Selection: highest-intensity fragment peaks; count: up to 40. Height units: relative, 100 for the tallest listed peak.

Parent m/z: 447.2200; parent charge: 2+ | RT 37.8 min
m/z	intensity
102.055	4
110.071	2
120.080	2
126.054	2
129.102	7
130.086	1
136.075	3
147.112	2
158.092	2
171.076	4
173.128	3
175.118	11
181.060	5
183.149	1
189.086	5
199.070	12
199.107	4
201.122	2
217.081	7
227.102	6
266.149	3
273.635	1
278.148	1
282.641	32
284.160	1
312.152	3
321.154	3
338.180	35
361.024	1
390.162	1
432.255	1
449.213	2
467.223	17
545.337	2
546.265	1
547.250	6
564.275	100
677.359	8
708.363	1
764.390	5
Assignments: 175.118 y1, 338.180 y2, 467.223 y3, 564.275 y4, 282.641 y4++, 677.359 y5, 764.390 y6, 217.081 b2, 158.092 y1-NH3, 321.154 y2-NH3, 449.213 y3-H2O, 546.265 y4-H2O, 547.250 y4-NH3, 273.635 y4-H2O++, 199.070 b2-H2O, 312.152 b3-H2O, 102.055 a1, 189.086 a2, 173.128 int. SL-CO, 199.107 int. PE-CO, 201.122 int. SL, 227.102 int. PE, 390.162 int. PEY, 136.075 imm. Y
Top candidate: ESLPEYR (99%)
Mods: none | Mass error: -4.0 ppm | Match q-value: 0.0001

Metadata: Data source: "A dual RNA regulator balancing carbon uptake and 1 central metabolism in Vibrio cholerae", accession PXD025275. Sample from Vibrio cholerae O1 biovar El Tor str. N16961. Enzymatic digestion was performed using trypsin. Acquisition: HCD on Q Exactive Plus.